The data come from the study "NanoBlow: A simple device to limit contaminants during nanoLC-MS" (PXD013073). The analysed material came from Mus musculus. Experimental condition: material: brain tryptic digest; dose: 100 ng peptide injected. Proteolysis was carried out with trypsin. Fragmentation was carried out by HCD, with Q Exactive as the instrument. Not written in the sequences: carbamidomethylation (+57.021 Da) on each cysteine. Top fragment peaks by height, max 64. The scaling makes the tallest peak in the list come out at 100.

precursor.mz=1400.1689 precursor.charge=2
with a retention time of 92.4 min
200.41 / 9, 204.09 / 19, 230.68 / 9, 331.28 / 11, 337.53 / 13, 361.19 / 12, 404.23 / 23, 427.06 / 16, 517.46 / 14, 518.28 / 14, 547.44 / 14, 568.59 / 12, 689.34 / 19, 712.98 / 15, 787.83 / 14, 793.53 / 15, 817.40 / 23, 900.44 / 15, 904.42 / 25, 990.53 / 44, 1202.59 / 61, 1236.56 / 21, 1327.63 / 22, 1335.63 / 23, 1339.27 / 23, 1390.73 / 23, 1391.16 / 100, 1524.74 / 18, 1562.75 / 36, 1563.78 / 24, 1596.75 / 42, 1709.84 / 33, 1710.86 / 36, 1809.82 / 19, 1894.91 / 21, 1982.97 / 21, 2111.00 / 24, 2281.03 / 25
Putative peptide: SGPFGQIFRPDNFVFGQSGAGNNWAK isolated at M+1
Assignment confidence: tentative, 55%
Close rivals: SGPFGQIFRPDN[Deamidated]FVFGQSGAGNNWAK - speculative, 25%; anything else - speculative, 20%
Peak assignments, taking the likeliest candidate:
y3+	404.23
y4+	518.28
y6+	689.34
y8+	817.40
y9+	904.42
b9+	990.53
b11+	1202.59
y12+	1236.56
y24++	1327.63
y13+	1335.63
p-NH3++	1391.16
b14+	1562.75
y15+	1596.75
b15+	1709.84
b17+	1894.91